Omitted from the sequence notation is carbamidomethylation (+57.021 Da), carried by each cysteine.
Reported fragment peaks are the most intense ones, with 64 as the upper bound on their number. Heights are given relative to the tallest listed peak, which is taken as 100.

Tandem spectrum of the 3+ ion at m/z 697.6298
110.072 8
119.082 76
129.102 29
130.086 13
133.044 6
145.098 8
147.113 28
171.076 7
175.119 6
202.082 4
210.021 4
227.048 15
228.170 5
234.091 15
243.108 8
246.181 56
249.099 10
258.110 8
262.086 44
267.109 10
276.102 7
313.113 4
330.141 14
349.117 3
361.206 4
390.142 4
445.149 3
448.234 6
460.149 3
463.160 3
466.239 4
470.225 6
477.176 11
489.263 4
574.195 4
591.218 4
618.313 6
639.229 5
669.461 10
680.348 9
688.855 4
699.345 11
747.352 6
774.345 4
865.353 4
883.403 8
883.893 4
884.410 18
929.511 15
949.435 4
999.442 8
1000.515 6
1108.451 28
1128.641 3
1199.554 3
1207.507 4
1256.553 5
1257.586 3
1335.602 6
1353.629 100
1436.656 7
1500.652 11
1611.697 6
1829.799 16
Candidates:
1. TCSNQM[Oxidation]PGSLDHEEQDVK (confident)
Mods: oxidation on M6
Calculated mass: 2089.8681 Da
Matched intensity: 65%
Backbone bonds with an ion: 14 of 17
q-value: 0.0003
Protein: Alpha-galactosidase (LOC100831756, I1I514)
Location: 149-166
Observed mass: 2089.868 Da
Assignments: {"1353.629": "y12", "246.181": "y2", "262.086": "b2", "129.102": "y1-H2O", "147.113": "y1", "884.410": "y7", "1829.799": "y16", "234.091": "a2", "330.141": "internal-SNQ", "130.086": "y1-NH3", "1500.652": "y13", "477.176": "internal-SNQM[Oxidation]", "249.099": "internal-HE-H2O", "267.109": "internal-HE", "110.072": "imm H", "243.108": "internal-NQ", "258.110": "internal-EQ", "999.442": "y8", "1436.656": "y13-CH4SO", "276.102": "internal-QM[Oxidation]", "618.313": "y5", "1611.697": "y14-NH3", "470.225": "internal-PGSLD", "133.044": "imm C(cam)", "747.352": "y6", "228.170": "y2-H2O", "202.082": "internal-SN", "591.218": "b5", "489.263": "y4", "361.206": "y3", "574.195": "b5-NH3", "390.142": "internal-NQM[Oxidation]", "463.160": "b4", "1199.554": "y10", "349.117": "b3", "445.149": "b4-H2O"}

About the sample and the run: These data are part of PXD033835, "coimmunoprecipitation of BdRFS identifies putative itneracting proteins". The analysed material came from Brachypodium distachyon. Proteolytic enzyme: trypsin. MS used: Q Exactive HF. Charge deconvolution was applied to those fragments whose charge was readable.